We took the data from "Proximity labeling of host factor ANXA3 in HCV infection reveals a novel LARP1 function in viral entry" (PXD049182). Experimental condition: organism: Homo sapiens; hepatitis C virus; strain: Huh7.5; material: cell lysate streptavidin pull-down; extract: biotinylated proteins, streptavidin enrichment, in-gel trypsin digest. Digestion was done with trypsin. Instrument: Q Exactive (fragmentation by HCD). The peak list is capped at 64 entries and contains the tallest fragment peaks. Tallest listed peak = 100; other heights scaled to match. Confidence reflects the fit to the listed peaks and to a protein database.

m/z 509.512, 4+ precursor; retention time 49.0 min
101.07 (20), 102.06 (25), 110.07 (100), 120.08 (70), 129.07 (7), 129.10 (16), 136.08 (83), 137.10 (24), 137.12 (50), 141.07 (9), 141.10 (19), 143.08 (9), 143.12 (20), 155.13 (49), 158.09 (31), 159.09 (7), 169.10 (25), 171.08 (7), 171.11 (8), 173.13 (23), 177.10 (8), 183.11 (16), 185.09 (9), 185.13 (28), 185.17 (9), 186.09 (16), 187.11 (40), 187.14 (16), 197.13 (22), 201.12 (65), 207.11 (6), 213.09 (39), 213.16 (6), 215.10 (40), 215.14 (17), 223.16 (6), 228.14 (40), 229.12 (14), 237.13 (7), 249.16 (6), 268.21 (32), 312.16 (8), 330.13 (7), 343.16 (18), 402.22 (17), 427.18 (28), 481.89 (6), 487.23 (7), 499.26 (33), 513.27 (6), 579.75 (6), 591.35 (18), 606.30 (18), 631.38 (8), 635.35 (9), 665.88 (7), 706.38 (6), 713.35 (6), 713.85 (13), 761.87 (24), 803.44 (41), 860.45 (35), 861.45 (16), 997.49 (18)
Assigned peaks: 155.13 (y1); 268.21 (y2); 591.35 (y4); 706.38 (y5); 803.44 (y6); 402.22 (y6++); 860.45 (y7); 499.26 (y8++); 606.30 (y10++); 713.35 (y12++); 761.87 (y13++); 215.10 (b2); 513.27 (b5); 137.12 (y1-H2O); 187.11 (a2); 312.16 (internal PDV); 330.13 (internal DVD); 343.16 (internal DIN); 427.18 (internal PDVD); 110.07 (imm. H); 159.09 (imm. W)
Candidate sequences:
* VDINAPDVDVHGPDWHLK(+8.01)	0.99
Chemical formula: C85[13C]6H135N23[15N]2O28
Matched intensity: 42%
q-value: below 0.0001
Protein match: Neuroblast differentiation-associated protein AHNAK (AHNAK, Q09666)
Residues the ladder does not order: V1-D2, I3-A5, D7-V8, D9-V10, W15-H16